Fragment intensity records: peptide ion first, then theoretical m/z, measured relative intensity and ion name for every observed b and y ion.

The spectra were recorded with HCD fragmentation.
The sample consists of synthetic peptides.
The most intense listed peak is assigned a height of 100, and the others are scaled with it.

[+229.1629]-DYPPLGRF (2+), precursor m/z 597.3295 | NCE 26
• 849.462 — 100 [y7]
• 345.197 — 93 [b1]
• 508.260 — 74 [b2]
• 514.790 — 69 [b7++]
• 686.398 — 65 [y6]
• 815.450 — 35 [b5]
• 589.346 — 21 [y5]
• 605.313 — 19 [b3]
• 872.472 — 15 [b6]
• 166.086 — 8 [y1]
• 379.209 — 4 [y3]

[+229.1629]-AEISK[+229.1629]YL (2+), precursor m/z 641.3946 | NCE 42
• 430.250 — 100 [b2]
• 301.207 — 39 [b1]
• 543.334 — 35 [b3]
• 630.366 — 23 [b4]
• 739.455 — 21 [y4]
• 494.316 — 13 [b5++]
• 652.423 — 11 [y3]
• 852.539 — 10 [y5]
• 981.582 — 7 [y6]
• 575.847 — 5 [b6++]
• 295.165 — 1 [y2]

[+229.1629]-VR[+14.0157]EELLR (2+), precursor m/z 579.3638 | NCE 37
• 175.119 — 100 [y1]
• 983.609 — 20 [b6]
• 288.203 — 14 [y2]
• 757.441 — 13 [b4]
• 401.287 — 12 [y3]
• 379.224 — 9 [b4++]
• 870.525 — 9 [b5]
• 659.372 — 8 [y5]
• 329.239 — 6 [b1]
• 492.308 — 6 [b6++]
• 530.330 — 6 [y4]
• 435.766 — 5 [b5++]
• 628.398 — 3 [b3]
• 829.489 — 2 [y6]

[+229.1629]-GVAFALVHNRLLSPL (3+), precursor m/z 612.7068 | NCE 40
• 675.403 — 100 [b5]
• 229.155 — 93 [y2]
• 604.366 — 70 [b4]
• 457.297 — 50 [b3]
• 788.487 — 43 [b6]
• 949.558 — 29 [y8]
• 647.883 — 27 [b10++]
• 386.260 — 21 [b2]
• 812.499 — 20 [y7]
• 704.425 — 15 [b11++]
• 887.555 — 13 [b7]
• 287.192 — 9 [b1]
• 316.187 — 9 [y3]
• 1048.626 — 9 [y9]
• 760.967 — 8 [b12++]
• 475.283 — 5 [y8++]
• 569.832 — 5 [b9++]
• 512.811 — 4 [b8++]
• 698.456 — 4 [y6]
• 804.483 — 4 [b13++]
• 1161.710 — 3 [y10]
• 132.102 — 1 [y1]
• 1024.614 — 1 [b8]

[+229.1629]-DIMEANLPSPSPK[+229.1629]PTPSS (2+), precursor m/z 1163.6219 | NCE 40
• 345.197 — 100 [b1]
• 903.444 — 68 [b6]
• 718.364 — 63 [b4]
• 458.281 — 56 [b2]
• 789.401 — 42 [b5]
• 589.322 — 41 [b3]
• 290.135 — 31 [y3]
• 1016.528 — 24 [b7]
• 942.546 — 20 [y7]
• 1126.631 — 7 [y9]
• 1310.715 — 6 [y11]
• 488.235 — 5 [y5]
• 845.493 — 5 [y6]
• 391.182 — 3 [y4]
• 193.082 — 2 [y2]
• 920.008 — 2 [b13++]
• 1029.578 — 2 [y8]
• 1200.613 — 2 [b9]
• 1213.663 — 2 [y10]

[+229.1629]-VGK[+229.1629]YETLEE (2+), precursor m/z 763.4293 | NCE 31
• 689.903 — 100 [b8++]
• 625.381 — 52 [b7++]
• 568.839 — 44 [b6++]
• 518.316 — 33 [b5++]
• 329.239 — 16 [b1]
• 1197.620 — 9 [y8]
• 453.794 — 7 [b4++]
• 277.103 — 3 [y2]
• 1035.624 — 3 [b5]
• 386.260 — 2 [b2]
• 743.518 — 2 [b3]
• 1136.672 — 2 [b6]
• 1249.756 — 2 [b7]
• 1140.599 — 1 [y7]

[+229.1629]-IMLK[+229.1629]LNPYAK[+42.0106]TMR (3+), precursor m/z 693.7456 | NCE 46
• 343.254 — 100 [b1]
• 586.385 — 79 [b6++]
• 175.119 — 70 [y1]
• 474.295 — 68 [b2]
• 587.379 — 52 [b3]
• 472.822 — 46 [b4++]
• 908.466 — 41 [y7]
• 529.364 — 23 [b5++]
• 648.350 — 19 [y5]
• 1022.509 — 19 [y8]
• 1135.593 — 16 [y9]
• 306.159 — 14 [y2]
• 811.413 — 12 [y6]
• 577.313 — 10 [y4]
• 716.444 — 10 [b8++]
• 407.207 — 9 [y3]
• 751.962 — 6 [b9++]
• 944.637 — 6 [b4]
• 406.210 — 4 [y6++]

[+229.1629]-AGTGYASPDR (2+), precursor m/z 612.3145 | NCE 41
• 175.119 — 100 [y1]
• 679.361 — 41 [b5]
• 750.398 — 37 [b6]
• 923.422 — 24 [y9]
• 516.298 — 22 [b4]
• 837.430 — 21 [b7]
• 1049.510 — 21 [b9]
• 301.207 — 18 [b1]
• 459.276 — 9 [b3]
• 765.353 — 6 [y7]
• 387.199 — 5 [y3]
• 545.268 — 5 [y5]
• 866.400 — 5 [y8]
• 358.229 — 3 [b2]